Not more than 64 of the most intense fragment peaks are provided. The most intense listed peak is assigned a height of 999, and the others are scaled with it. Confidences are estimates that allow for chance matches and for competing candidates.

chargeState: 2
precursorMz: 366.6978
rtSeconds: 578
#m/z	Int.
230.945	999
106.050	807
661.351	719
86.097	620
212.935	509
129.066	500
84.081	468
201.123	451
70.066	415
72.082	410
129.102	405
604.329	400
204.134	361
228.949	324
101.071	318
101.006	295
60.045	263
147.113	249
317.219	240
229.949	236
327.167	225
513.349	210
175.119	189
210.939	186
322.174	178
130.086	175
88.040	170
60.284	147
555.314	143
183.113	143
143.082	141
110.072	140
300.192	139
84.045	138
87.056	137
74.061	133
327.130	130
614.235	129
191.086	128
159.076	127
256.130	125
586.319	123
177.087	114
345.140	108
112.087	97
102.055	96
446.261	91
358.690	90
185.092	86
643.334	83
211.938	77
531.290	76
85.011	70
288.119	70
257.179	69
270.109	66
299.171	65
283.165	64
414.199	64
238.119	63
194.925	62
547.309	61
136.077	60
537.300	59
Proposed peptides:
#1 AGGTEIGK [99%]
PTMs: none
Precursor error: -0.4 ppm
Observed mass: 731.381 Da
Order taken from the database: none
Marked peaks:
mz,ion
74.061,Imm-T
84.045,Imm-E-H2O
84.081,Imm-K-NH3
86.097,Imm-L/I
101.071,a2+
102.055,Imm-E
129.066,b2+
129.102,y1-H2O+
130.086,y1-NH3+
147.113,y1+
204.134,y2+
270.109,internal-GTE-H2O
288.119,internal-GTE
300.192,y3-NH3+
317.219,y3+
322.174,y7-H2O++
345.140,internal-GGTE
446.261,y4+
547.309,y5+
586.319,y6-H2O+
604.329,y6+
661.351,y7+

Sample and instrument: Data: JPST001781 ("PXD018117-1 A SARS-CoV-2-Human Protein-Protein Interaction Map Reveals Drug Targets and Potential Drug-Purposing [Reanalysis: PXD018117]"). The proteins underwent trypsin digestion. What were the spectra measured on? Q Exactive Plus.